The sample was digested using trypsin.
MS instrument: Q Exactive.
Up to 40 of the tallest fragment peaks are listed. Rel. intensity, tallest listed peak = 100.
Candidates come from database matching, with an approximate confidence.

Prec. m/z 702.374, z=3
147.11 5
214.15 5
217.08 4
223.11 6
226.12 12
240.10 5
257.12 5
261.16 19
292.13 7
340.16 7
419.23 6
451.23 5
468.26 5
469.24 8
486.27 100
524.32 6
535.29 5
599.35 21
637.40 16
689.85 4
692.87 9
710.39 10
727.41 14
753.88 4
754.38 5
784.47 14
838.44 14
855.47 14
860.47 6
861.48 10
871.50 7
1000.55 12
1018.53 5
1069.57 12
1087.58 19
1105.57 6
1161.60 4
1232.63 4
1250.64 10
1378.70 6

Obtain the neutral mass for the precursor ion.
Multiplying (m/z − 1.00728) by 3 gives a neutral mass of 2104.100 Da.

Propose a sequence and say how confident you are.
KPALNLFSESYQQLPQNK (99%)

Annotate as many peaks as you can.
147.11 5 y1
214.15 5 ?
217.08 4 internal SE
223.11 6 ?
226.12 12 internal PQ
240.10 5 ?
257.12 5 internal QQ
261.16 19 y2
292.13 7 internal YQ
340.16 7 internal PQN
419.23 6 ?
451.23 5 ?
468.26 5 y4-H2O
469.24 8 y4-NH3
486.27 100 y4
524.32 6 b5
535.29 5 b10-H2O(2+)
599.35 21 y5
637.40 16 b6
689.85 4 b12(2+)
692.87 9 ?
710.39 10 y6-NH3
727.41 14 y6
753.88 4 b13(2+)
754.38 5 b13(2+) M+1
784.47 14 b7
838.44 14 y7-NH3
855.47 14 y7
860.47 6 ?
861.48 10 ?
871.50 7 b8
1000.55 12 b9
1018.53 5 y8
1069.57 12 b10-H2O
1087.58 19 b10
1105.57 6 y9
1161.60 4 ?
1232.63 4 b11-H2O
1250.64 10 b11
1378.70 6 b12